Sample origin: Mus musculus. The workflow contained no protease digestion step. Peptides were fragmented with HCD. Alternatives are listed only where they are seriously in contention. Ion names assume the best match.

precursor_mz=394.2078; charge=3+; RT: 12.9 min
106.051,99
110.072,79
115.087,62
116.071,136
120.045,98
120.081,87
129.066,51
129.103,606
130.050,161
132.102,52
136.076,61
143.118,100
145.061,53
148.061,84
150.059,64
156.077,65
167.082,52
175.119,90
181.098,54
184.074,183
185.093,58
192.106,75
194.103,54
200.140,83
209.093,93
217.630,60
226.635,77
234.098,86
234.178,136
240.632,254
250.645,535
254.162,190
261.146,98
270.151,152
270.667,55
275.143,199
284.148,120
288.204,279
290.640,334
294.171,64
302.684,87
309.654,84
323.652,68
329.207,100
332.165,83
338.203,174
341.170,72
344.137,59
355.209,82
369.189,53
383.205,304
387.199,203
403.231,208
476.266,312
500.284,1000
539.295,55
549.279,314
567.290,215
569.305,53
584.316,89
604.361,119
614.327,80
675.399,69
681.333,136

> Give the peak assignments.
y(1) +L 132.10; y(2) +R 288.20; y(3) +D 403.23; y(4) +P 500.28; y(4)++ 250.65; y(5) +N 614.33; b(2) +PR 254.16; b(3) +E 383.21; b(3)++ 192.11; b(4)++ +P 240.63; b(5) +S 567.29; b(5)++ 284.15; b(6) +N 681.33; b(6)++ 341.17; b(5)-H2O 549.28; b(5)-H2O++ 275.14; b(6)-H2O++ 332.17; a(3) 355.21; a(5) 539.30; PS-H2O internal 167.08; PS internal 185.09; PDR internal 369.19

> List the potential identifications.
- PREPSNPDRL: 99%